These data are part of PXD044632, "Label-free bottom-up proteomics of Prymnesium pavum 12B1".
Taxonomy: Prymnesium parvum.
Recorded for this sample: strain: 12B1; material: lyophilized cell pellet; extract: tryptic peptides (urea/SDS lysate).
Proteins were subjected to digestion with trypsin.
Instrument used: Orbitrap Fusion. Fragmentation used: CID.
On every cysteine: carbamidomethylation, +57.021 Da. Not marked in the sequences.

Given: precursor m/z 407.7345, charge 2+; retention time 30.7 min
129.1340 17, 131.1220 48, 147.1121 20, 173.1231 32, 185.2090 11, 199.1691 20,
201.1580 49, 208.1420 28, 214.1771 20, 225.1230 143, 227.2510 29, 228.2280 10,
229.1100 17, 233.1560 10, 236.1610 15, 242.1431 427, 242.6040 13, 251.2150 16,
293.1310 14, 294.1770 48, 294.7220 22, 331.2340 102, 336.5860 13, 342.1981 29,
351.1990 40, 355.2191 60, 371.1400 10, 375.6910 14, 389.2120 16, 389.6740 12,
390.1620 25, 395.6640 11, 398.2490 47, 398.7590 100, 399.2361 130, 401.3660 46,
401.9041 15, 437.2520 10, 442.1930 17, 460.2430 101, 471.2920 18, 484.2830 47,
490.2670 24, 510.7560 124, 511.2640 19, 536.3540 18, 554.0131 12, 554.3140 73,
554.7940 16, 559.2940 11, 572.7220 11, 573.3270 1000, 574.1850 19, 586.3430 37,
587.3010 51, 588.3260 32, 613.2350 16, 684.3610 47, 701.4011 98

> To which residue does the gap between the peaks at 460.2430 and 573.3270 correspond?
The gap comes to 113.0840. The residue that fits is leucine or isoleucine (L/I), residue mass 113.0841.

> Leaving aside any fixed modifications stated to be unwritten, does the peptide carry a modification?
Negative.

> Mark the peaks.
mz,ion
147.1121,y1
225.1230,b2-NH3
242.1431,b2
342.1981,y6-H2O 2+
351.1990,y6 2+
399.2361,p-NH3 2+
460.2430,y4
484.2830,b4
573.3270,y5
684.3610,y6-NH3
701.4011,y6

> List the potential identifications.
1) IQLEPSK (prob. 95%)

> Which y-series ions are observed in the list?
y1, y4, y5 and y6.